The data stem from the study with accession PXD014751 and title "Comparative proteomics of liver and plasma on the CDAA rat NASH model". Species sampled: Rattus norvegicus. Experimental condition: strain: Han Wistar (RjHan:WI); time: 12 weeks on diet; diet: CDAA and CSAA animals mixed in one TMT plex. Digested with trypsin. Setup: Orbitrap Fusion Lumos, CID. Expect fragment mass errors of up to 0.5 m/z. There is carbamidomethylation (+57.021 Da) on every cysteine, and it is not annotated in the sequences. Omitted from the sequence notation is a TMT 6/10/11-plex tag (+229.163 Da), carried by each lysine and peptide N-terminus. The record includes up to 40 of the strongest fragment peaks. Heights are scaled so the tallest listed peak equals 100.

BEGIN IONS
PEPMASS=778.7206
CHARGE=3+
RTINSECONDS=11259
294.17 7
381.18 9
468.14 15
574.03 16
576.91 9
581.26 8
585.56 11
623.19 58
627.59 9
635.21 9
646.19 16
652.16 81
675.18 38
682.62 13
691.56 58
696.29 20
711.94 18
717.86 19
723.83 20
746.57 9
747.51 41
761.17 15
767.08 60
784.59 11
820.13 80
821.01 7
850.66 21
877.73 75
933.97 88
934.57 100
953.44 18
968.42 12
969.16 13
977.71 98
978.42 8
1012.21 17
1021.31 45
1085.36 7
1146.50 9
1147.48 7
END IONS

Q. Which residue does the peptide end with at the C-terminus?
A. Phenylalanine (F).

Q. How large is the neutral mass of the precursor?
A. 2333.140 Da. Working: subtract the proton mass 1.00728 from the m/z, then multiply by 3.

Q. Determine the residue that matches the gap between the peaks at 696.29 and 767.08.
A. Observed 70.79, residue mass 71.04, matched to alanine (A).

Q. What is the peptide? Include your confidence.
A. AVTLHDQGTTQWADLSSQF [0.99]

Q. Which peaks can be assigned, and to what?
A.
ion	m/z
y2	294.17
y3	381.18
y4	468.14
y5	581.26
y6	696.29
y7	767.08
y8	953.44
b9(2+)	576.91
b10(2+)	627.59
b11(2+)	691.56
b12(2+)	784.59
b13(2+)	820.13
b14(2+)	877.73
b15(2+)	933.97
b16(2+)	977.71
b17(2+)	1021.31
b18(2+)	1085.36
b11-18(2+)	682.62
b17-18(2+)	1012.21
y17(2+) or b16-18(2+)	968.42

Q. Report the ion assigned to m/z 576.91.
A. Identity of m/z 576.91: b9(2+) - the first 9 residues (AVTLHDQGT), charge 2+.

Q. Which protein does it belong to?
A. Ubiquitin-like modifier-activating enzyme 1 (Uba1, Q5U300), residues 98 to 116.